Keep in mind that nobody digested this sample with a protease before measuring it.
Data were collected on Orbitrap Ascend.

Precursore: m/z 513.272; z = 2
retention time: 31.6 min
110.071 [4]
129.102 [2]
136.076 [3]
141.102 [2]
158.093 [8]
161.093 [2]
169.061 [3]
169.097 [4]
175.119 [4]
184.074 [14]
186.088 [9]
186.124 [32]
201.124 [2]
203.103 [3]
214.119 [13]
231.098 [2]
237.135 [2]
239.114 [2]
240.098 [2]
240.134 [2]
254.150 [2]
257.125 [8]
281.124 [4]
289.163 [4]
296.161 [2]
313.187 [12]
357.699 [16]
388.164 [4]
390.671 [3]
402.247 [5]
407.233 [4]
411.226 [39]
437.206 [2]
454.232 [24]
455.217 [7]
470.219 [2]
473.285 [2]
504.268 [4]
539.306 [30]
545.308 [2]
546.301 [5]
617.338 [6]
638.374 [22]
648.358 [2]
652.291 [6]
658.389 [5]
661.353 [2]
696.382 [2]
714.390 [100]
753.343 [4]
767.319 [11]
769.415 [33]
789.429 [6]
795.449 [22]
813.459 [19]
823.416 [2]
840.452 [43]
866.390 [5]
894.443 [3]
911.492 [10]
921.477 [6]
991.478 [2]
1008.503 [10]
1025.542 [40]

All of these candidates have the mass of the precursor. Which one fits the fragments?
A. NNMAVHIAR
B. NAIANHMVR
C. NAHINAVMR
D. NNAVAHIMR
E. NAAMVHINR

NAAMVHINR, labeled E.

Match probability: 99%
Peak labels: imm(H) (110.071); a2 (158.093); b2-NH3 (169.061); y1 (175.119); b2 (186.088); b3-H2O (239.114); b3-NH3 (240.098); b3 (257.125); y2 (289.163); b4 (388.164); y3 (402.247); precursor-H2O^2 (504.268); y4 (539.306); y5 (638.374); y6 (769.415); y7 (840.452); y8 (911.492)
Apparently also in the isolation window: NVVPAGTVNR (2+), giving b2 (214.119); b3 (313.187); y5 (546.301); y6 (617.338); y7 (714.390); y8 (813.459)